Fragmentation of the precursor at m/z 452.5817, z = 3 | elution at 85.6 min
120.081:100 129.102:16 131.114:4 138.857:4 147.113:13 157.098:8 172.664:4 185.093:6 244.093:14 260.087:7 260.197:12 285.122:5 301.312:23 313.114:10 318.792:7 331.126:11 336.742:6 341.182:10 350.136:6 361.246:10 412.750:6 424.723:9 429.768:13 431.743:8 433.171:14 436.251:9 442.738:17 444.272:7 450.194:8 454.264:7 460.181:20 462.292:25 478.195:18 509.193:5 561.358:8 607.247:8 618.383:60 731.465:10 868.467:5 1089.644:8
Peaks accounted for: 120.08 is imm F; 618.38 is y(6); 462.29 is y(4); 460.18 is b(5)-H2O; 478.20 is b(5); 129.10 is y(1)-H2O; 244.09 is DGA internal; 147.11 is y(1); 260.20 is y(2); 331.13 is SDGA internal; 361.25 is y(3); 731.47 is y(7); 607.25 is b(6)-H2O; 561.36 is y(5); 157.10 is GV internal; 260.09 is SDG internal; 350.14 is b(3)
Possible peptides:
#1 FSDGAFLGVTTLK - near certain, 99%
Mods: none; Monoisotopic mass: 1354.7133 Da; Cleavages seen: 9 of 12; Source protein: Chondroadherin (CHAD, O15335); Location: 259-271; Taxon: Homo sapiens; Observed mass: 1354.723 Da

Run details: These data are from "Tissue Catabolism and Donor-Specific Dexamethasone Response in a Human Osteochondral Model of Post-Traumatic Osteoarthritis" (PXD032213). Derived from Homo sapiens. Experimental condition: material: articular cartilage; clinical group: normal (Collins grade 0-1); treatment: no treatment; time: 21 days culture; medium: low-glucose phenol red-free DMEM. For digestion, trypsin was used. The peptide ions were fragmented by HCD; the mass spectrometer was Q Exactive HF-X.